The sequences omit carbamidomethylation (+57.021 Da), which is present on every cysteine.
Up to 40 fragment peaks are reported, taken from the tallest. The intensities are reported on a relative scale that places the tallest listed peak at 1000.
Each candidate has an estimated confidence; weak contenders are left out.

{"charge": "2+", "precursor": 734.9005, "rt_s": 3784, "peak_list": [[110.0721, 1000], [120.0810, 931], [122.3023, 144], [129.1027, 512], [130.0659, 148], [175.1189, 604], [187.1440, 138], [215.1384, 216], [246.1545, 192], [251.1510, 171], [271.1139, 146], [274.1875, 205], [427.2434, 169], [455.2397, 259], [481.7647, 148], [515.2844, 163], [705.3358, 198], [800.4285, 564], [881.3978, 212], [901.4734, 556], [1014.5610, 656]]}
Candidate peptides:
1) FGLHITPIGQETR - 90%
Calculated mass: 1467.7834 Da | Bond coverage: 4 of 12 | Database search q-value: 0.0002 | Protein: Transcriptional regulator, MarR family (Pden_0187, A1AYF9) | Location: 97-109 | Protein's organism: Paracoccus denitrificans | Observed mass: 1467.786 Da | Order not fixed by the main ion series: F1-H4, P7-T12
Peak annotations: 110.07 (imm(H)), 120.08 (imm(F)), 175.12 (y1), 187.14 (internal IT-CO), 215.14 (internal IT), 251.15 (internal LH), 427.24 (a4), 455.24 (b4), 800.43 (y7), 901.47 (y8), 1014.56 (y9)

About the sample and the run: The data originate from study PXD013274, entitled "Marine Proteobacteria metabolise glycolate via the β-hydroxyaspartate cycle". Taxonomy: Paracoccus denitrificans PD1222. Experimental condition: strain: PD1222; material: cells; time: mid-exponential phase; extract: SDS lysate, tryptic peptides (SP3). The protease here was trypsin. MS/MS acquired on Q Exactive.